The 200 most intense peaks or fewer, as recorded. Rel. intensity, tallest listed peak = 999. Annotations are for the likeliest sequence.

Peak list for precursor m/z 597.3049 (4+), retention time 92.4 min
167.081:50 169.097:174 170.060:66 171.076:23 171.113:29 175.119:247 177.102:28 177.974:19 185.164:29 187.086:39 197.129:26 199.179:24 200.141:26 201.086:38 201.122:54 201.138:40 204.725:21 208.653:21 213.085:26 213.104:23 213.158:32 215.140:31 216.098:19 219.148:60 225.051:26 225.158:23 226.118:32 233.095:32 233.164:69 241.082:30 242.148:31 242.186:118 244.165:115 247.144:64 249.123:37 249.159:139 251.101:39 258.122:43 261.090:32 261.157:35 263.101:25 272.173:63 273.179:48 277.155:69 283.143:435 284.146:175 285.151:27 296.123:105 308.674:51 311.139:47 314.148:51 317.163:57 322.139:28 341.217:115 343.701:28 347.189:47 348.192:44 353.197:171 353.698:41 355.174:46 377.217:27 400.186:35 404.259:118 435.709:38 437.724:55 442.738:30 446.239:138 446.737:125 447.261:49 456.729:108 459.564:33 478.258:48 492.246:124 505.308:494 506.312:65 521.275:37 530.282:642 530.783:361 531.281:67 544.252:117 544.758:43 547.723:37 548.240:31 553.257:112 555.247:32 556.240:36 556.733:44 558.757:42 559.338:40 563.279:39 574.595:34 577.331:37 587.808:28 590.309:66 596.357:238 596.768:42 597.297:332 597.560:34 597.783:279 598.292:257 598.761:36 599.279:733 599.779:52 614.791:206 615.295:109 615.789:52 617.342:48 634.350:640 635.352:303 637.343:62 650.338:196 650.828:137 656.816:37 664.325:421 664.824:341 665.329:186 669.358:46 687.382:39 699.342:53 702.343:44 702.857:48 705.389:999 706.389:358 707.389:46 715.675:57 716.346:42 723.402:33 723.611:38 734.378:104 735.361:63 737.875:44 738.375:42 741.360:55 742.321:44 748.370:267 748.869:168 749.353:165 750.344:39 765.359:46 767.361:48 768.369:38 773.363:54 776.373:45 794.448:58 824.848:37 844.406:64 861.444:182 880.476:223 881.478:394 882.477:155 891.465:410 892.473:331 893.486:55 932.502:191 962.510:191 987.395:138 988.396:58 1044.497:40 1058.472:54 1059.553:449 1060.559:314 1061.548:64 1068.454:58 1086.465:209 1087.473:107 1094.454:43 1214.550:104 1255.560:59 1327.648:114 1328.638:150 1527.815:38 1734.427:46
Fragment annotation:
* 175.119 = y1 +R
* 404.259 = y3 +TK
* 505.308 = y4 +T
* 634.350 = y5 +E
* 705.389 = y6 +A
* 353.197 = y6(2+)
* 891.465 = y7 +W
* 446.239 = y7(2+)
* 962.510 = y8 +A
* 1059.553 = y9 +P
* 530.282 = y9(2+)
* 737.875 = y14(2+)
* 715.675 = y19(3+)
* 242.186 = b2 +LK
* 456.729 = b7(2+)
* 492.246 = b8(2+) +A
* 614.791 = b11(2+) +MGG
* 1327.648 = b12 +V
* 664.325 = b12(2+)
* 748.370 = b14(2+) +PA
* 308.674 = y5-H2O(2+)
* 687.382 = y6-H2O
* 437.724 = y7-NH3(2+)
* 521.275 = y9-H2O(2+)
* 225.158 = b2-NH3
* 169.097 = int(PA)
* 197.129 = int(VP)
* 201.086 = int(AE)
* 258.122 = int(AW)
* 355.174 = int(PAW)
* 353.698 = y6(2+)+i
* 446.737 = y7(2+)+i
* 506.312 = y4+i
* 530.783 = y9(2+)+i
* 531.281 = y9(2+)+2i
* 615.295 = b11(2+)+i
* 635.352 = y5+i
* 664.824 = b12(2+)+i
* 665.329 = b12(2+)+2i
* 706.389 = y6+i
* 707.389 = y6+2i
* 738.375 = y14(2+)+i
* 748.869 = b14(2+)+i
* 892.473 = y7+i
* 1060.559 = y9+i
Peptide: LKEEFQHAMGGVPAWAETTKR [99%]
Modified residues: none | Molecular formula: C106H164N30O31S | Mass error: +0.2 ppm | Share of listed intensity explained: 49% | Bonds covered: 12 of 20 | Protein: U3 small nucleolar RNA-associated protein 18 homolog (UTP18, Q9Y5J1) | Taxon: Homo sapiens | Precursor neutral mass: 2385.190 Da

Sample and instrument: Source organism: Homo sapiens. Recorded for this sample: strain: K562; treatment: none (nuclear proteome); extract: nuclear extract, FASP digest; method: label-free, SAX fractionation; fraction: SAX pH 6. Proteins were digested with trypsin. The data were collected using HCD fragmentation.